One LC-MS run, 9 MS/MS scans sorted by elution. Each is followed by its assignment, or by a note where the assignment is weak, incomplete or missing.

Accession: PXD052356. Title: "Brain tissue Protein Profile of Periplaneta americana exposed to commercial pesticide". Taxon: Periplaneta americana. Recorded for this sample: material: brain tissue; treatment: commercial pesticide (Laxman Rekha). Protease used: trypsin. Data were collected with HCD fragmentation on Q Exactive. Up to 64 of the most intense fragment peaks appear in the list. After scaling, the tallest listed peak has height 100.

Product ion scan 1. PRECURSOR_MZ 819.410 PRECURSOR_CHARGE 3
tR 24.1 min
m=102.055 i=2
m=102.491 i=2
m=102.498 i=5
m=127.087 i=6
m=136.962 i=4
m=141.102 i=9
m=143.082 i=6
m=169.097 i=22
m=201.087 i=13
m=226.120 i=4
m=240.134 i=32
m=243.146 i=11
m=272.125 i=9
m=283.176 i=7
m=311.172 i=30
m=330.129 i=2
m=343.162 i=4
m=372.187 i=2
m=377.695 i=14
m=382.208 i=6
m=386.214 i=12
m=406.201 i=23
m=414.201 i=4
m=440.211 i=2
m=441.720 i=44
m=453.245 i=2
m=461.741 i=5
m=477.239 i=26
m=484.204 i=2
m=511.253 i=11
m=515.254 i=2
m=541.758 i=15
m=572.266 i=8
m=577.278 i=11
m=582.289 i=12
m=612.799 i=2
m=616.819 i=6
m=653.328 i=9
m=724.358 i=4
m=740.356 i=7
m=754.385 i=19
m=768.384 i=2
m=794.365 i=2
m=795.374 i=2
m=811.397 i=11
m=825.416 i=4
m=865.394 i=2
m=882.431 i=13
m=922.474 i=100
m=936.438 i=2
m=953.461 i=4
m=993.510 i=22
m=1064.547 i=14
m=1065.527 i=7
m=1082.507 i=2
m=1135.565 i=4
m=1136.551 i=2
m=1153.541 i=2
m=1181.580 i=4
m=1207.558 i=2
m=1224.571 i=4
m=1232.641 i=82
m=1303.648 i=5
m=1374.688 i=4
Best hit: (carb)-AKEEAPAAAAEAAPAAAPAPAAEPNR 85%; else something else 15%
Chemical formula: C104H166N32O37
Matched intensity: 88%
Bonds covered: 17 of 25
Annotation: 922.474 [y9+], 1232.641 [y13+], 441.720 [b9++], 240.134 [int. APA], 311.172 [int. APAA], 477.239 [b10++], 406.201 [b8++], 169.097 [int. AP], 993.510 [y10+], 754.385 [y7+], 541.758 [b11++], 1064.547 [y11+], 377.695 [y7++], 201.087 [int. EA], 882.431 [b9+], 386.214 [y3+], 811.397 [b8+], 577.278 [b12++], 511.253 [int. PAAAAE], 243.146 [b2+], 272.125 [int. AAE], 141.102 [int. AP-CO], 572.266 [b5+], 740.356 [b7+], 382.208 [int. PAAAA], 616.819 [y13++], 143.082 [int. AA], 461.741 [y9++], 343.162 [int. AAAE], 226.120 [b2-NH3+], 1224.571 [b13+], 825.416 [y8+], 953.461 [b10+], 484.204 [b4-NH3+], 102.055 [immonium E], 372.187 [b3+], 1153.541 [b12+], 794.365 [b8-NH3+], 330.129 [int. EEA], 1082.507 [b11+], 515.254 [y4+], 865.394 [b9-NH3+], 612.799 [b13++], 936.438 [b10-NH3+], 1207.558 [b13-NH3+]

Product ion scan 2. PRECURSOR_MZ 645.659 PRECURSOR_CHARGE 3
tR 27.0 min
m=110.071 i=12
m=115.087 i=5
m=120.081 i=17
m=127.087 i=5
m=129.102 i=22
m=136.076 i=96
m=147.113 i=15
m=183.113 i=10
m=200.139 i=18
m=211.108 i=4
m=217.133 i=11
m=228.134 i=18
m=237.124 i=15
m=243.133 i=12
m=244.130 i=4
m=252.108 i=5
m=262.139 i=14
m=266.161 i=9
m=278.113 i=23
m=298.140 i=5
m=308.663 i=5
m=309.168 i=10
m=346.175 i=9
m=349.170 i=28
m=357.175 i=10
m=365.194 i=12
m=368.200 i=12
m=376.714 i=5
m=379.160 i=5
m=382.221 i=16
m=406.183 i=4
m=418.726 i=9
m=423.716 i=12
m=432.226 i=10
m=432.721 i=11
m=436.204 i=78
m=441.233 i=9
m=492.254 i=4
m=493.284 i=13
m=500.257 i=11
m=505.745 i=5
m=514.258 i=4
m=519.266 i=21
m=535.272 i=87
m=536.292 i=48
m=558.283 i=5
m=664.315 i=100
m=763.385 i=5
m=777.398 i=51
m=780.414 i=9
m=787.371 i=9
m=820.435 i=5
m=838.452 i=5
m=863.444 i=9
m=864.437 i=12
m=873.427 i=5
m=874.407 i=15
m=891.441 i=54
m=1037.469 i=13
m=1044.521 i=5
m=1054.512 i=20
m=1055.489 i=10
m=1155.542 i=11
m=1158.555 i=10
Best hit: LNHK(carb)PFTYNIEVSSDK 90%
Chemical formula: C86H131N23O28
Matched intensity: 83%
Bonds covered: 13 of 15
Annotation: 664.315 [y6+], 136.076 [immonium Y], 535.272 [y5+], 436.204 [y4+], 891.441 [y8+], 777.398 [y7+], 536.292 [b4+], 349.170 [y3+], 278.113 [int. YN], 129.102 [y1-H2O+], 519.266 [b4-NH3+], 1054.512 [y9+], 200.139 [a2+], 228.134 [b2+], 120.081 [immonium F], 874.407 [y8-NH3+], 147.113 [y1+], 262.139 [y2+], 1037.469 [y9-NH3+], 110.071 [immonium H], 365.194 [b3+], 243.133 [int. IE], 864.437 [b7-NH3+], 1155.542 [y10+], 432.721 [b7-NH3++], 432.226 [b7-H2O++], 1158.555 [b9+], 357.175 [int. NIE], 309.168 [int. HK(carb)], 863.444 [b7-H2O+], 780.414 [b6+], 441.233 [b7++], 346.175 [int. PFT], 252.108 [int. NH], 1044.521 [b8+], 379.160 [int. TYN], 763.385 [b6-NH3+], 308.663 [b5-NH3++], 873.427 [y8-H2O+], 211.108 [b2-NH3+], 244.130 [y2-H2O+], 514.258 [b8-NH3++]

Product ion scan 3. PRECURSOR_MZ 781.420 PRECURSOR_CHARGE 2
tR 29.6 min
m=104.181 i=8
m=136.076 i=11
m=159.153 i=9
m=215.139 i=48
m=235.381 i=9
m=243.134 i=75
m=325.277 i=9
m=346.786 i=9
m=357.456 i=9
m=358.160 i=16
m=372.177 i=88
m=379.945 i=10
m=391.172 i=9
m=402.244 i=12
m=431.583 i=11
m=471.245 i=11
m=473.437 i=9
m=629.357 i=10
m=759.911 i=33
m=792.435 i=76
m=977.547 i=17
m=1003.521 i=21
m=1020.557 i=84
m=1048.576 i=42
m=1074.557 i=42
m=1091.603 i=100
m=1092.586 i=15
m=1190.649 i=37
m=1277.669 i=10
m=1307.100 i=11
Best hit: LEEVAGK(carb)YNLQVR 90%
Chemical formula: C68H112N20O22
Matched intensity: 73%
Bonds covered: 6 of 12
Annotation: 1091.603 [y9+], 372.177 [b3+], 1020.557 [y8+], 792.435 [y6+], 243.134 [b2+], 215.139 [a2+], 1074.557 [y9-NH3+], 1190.649 [y10+], 1003.521 [y8-NH3+], 358.160 [int. EEV], 402.244 [y3+], 471.245 [b4+], 136.076 [immonium Y]

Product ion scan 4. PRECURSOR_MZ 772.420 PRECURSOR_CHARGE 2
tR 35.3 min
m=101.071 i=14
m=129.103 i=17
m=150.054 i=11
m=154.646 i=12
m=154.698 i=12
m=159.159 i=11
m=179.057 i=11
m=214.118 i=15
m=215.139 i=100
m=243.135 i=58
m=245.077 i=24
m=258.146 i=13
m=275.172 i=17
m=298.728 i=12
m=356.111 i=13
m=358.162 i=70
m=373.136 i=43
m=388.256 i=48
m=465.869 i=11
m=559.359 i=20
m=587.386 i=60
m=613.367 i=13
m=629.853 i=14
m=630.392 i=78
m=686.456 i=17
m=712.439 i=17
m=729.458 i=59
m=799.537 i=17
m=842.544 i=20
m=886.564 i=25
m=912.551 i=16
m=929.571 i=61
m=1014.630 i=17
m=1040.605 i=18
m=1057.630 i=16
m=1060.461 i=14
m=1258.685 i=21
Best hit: LEDEQSLVAK(carb)LQK 90%
Chemical formula: C66H114N18O24
Matched intensity: 71%
Bonds covered: 10 of 12
Protein match: Myosin heavy chain, muscle (ANN_16030, A0ABQ8SHU0)
Residues: 1667-1679
Protein's organism: Periplaneta americana
Annotation: 215.139 [a2+], 630.392 [y5+], 358.162 [b3+], 929.571 [y8+], 729.458 [y6+], 243.135 [b2+], 388.256 [y3+], 373.136 [int. DEQ], 245.077 [int. ED], 559.359 [y4+], 842.544 [y7+], 1040.605 [y9-NH3+], 129.103 [y1-H2O+], 275.172 [y2+], 712.439 [y6-NH3+], 1057.630 [y9+], 912.551 [y8-NH3+], 101.071 [immonium Q], 613.367 [y5-NH3+], 258.146 [y2-NH3+]

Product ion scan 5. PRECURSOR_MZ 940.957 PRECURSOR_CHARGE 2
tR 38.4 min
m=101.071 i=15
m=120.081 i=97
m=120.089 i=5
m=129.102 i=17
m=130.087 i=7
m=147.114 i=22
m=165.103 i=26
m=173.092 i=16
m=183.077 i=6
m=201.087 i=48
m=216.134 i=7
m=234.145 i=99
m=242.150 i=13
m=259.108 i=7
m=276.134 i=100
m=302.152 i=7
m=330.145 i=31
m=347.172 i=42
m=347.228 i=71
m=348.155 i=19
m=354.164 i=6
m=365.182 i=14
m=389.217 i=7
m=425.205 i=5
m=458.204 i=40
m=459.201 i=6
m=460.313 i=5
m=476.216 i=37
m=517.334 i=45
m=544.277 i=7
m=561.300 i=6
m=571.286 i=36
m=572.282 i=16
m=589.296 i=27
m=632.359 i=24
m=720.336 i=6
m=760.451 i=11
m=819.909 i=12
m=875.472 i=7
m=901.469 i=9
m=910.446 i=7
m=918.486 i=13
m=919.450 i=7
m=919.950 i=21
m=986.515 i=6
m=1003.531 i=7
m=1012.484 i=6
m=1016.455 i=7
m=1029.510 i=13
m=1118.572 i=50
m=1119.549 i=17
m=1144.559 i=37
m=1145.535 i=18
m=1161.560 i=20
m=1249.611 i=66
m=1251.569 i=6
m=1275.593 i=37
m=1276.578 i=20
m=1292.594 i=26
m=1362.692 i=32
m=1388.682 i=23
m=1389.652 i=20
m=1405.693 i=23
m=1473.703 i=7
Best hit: not identified

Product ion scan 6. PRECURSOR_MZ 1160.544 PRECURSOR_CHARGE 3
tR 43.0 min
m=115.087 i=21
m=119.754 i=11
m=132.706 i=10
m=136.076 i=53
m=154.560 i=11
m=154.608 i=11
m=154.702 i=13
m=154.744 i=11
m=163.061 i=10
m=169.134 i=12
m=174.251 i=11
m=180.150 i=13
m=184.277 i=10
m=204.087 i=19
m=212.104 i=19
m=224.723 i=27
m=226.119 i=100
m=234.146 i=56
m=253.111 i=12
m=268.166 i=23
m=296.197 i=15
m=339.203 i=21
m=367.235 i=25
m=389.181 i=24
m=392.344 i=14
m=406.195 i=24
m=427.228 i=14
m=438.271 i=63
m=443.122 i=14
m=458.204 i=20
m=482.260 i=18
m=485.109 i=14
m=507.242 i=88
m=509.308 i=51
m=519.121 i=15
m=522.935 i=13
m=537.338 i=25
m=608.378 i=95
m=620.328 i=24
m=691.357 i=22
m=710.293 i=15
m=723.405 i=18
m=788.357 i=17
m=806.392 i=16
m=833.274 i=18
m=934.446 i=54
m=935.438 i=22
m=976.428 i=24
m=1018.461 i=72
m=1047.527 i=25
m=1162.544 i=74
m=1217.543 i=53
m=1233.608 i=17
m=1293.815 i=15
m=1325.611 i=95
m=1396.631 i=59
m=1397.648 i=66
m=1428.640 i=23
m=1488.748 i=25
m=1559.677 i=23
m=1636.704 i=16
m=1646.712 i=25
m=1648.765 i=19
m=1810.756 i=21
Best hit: VAAPVAVDTDYDPNPQYSYSYDIQDALTGDSK isolated at M+1 85%; else something else 15%
Chemical formula: C153H224N36O57
Matched intensity: 55%
Bonds covered: 17 of 31
Protein match: Cuticle protein 21 (ACP21, A0ABQ8TJH5)
Residues: 63-94
Protein's organism: Periplaneta americana
Annotation: 226.119 [int. PQ], 608.378 [b7+], 1325.611 [y12+], 507.242 [y5+], 1162.544 [y11+], 438.271 [b5+], 234.146 [y2+], 934.446 [y9+], 136.076 [immonium Y], 509.308 [b6+], 1047.527 [y10+], 367.235 [int. PVAV], 389.181 [int. PQY], 620.328 [y6+], 406.195 [y4+], 268.166 [int. APV], 1428.640 [b14+], 691.357 [y7+], 339.203 [b4+], 212.104 [int. PN], 482.260 [int. PVAVD], 723.405 [b8+], 788.357 [y14++], 806.392 [y8+]

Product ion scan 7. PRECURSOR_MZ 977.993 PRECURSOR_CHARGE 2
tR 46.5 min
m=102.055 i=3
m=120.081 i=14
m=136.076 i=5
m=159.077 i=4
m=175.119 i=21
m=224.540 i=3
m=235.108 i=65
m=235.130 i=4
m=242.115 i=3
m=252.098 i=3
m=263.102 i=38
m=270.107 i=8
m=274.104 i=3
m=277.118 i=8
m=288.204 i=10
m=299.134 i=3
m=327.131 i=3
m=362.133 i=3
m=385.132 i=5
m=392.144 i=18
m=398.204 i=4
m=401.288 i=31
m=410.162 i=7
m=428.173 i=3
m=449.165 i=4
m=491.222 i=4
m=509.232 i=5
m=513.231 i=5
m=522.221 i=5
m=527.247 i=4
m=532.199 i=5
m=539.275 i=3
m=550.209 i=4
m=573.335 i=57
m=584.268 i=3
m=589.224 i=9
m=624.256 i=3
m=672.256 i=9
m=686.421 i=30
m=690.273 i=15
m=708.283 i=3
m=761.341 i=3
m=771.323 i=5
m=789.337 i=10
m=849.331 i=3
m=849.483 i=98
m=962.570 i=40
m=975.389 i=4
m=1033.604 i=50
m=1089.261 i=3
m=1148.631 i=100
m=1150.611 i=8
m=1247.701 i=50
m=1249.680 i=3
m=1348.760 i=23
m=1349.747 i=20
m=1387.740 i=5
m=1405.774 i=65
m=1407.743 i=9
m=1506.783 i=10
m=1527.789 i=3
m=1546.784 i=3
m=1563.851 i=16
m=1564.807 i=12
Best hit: DFEGTGTVDAIYLGDILR 99%
Chemical formula: C87H135N21O30
Matched intensity: 82%
Bonds covered: 15 of 17
Protein match: Myosin light chain alkali (G8XWV3)
Residues: 21-38
Protein's organism: Periplaneta americana
Annotation: 1148.631 [y10+], 849.483 [y7+], 1405.774 [y13+], 235.108 [a2+], 573.335 [y5+], 1247.701 [y11+], 1033.604 [y9+], 962.570 [y8+], 263.102 [b2+], 401.288 [y3+], 686.421 [y6+], 1348.760 [y12+], 175.119 [y1+], 392.144 [b3+], 1563.851 [y15+], 690.273 [b7-H2O+], 120.081 [immonium F], 789.337 [b8-H2O+], 288.204 [y2+], 589.224 [b6-H2O+], 277.118 [int. FE], 532.199 [b5-H2O+], 136.076 [immonium Y], 522.221 [a5+], 550.209 [b5+], 449.165 [b4+], 159.077 [int. GT], 102.055 [immonium E], 708.283 [b7+]

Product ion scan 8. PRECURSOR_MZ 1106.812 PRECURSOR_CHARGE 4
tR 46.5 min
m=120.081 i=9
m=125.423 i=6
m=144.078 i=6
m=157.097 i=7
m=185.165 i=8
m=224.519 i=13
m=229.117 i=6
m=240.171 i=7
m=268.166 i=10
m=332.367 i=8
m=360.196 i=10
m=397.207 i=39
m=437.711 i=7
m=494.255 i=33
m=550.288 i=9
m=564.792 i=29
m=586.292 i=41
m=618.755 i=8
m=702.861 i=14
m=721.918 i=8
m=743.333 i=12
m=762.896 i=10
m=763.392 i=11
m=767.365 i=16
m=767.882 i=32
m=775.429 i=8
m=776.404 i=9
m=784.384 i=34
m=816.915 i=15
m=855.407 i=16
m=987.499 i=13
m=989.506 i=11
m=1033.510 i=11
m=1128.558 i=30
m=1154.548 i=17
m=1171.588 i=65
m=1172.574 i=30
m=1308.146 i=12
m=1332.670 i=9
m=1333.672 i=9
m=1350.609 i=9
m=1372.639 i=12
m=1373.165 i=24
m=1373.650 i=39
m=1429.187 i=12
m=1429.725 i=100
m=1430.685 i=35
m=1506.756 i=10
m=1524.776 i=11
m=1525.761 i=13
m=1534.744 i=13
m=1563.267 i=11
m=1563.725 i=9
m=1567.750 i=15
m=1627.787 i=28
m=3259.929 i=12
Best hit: LVLDRNPTNYFAEVEQIAFSPAHMIPGIEPSPDK(carb)MLQGR 35%; else something else 65%
Annotation: 1171.588 [y10+], 586.292 [y10++], 397.207 [int. PGIE], 784.384 [y14++], 494.255 [y8++], 1172.574 [y31+++], 1154.548 [y10-NH3+], 1567.750 [y14+], 816.915 [b14++], 702.861 [b12++], 987.499 [y8+], 1429.187 [b25++], 360.196 [y3+], 1333.672 [b11+], 120.081 [immonium F], 775.429 [y6+], 185.165 [a2+]

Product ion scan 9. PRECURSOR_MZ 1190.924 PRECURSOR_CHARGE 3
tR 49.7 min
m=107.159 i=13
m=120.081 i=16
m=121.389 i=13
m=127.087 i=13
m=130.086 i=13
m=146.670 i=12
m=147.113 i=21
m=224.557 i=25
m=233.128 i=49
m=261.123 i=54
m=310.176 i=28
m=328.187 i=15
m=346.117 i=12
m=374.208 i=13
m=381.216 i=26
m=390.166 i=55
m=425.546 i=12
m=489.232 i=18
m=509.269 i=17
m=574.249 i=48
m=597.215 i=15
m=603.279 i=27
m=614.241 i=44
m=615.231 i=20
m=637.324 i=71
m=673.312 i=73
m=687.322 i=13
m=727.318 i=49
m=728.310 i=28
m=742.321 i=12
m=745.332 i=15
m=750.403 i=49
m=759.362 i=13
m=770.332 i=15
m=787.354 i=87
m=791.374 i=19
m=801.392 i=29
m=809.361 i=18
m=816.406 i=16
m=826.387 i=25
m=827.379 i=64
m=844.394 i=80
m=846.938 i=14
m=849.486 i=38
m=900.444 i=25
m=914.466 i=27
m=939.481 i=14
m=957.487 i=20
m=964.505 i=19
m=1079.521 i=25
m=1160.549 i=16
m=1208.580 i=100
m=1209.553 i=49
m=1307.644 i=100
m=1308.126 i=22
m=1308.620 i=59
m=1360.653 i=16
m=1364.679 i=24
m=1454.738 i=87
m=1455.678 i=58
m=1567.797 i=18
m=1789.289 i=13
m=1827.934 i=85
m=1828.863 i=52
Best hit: EDTK(carb)DLVLPSPYEVNPYLFVEDDVIQQAYK 90%
Chemical formula: C163H244N36O54
Matched intensity: 65%
Bonds covered: 17 of 29
Protein match: Allergen Cr-PI (ANN_14360, A0ABQ8SW39)
Residues: 127-156
Protein's organism: Periplaneta americana
Annotation: 1307.644 [y11+], 1208.580 [y10+], 1454.738 [y12+], 1827.934 [y15+], 844.394 [b7+], 637.324 [y5+], 827.379 [b7-NH3+], 390.166 [int. PYE], 261.123 [int. PY], 233.128 [int. PY-CO], 727.318 [b6-H2O+], 750.403 [y6+], 574.249 [int. PSPYE], 614.241 [b5-H2O+], 849.486 [y7+], 728.310 [b6-NH3+], 310.176 [y2+], 914.466 [y15++], 603.279 [int. PYEVN], 381.216 [y3+], 1079.521 [y9+], 826.387 [b7-H2O+], 147.113 [y1+], 615.231 [b5-NH3+], 957.487 [b8+], 964.505 [y8+], 1567.797 [y13+], 489.232 [int. PYEV], 509.269 [y4+], 816.406 [a7+], 120.081 [immonium F], 745.332 [b6+], 328.187 [int. DLV], 939.481 [b8-H2O+], 130.086 [y1-NH3+], 374.208 [int. PYL]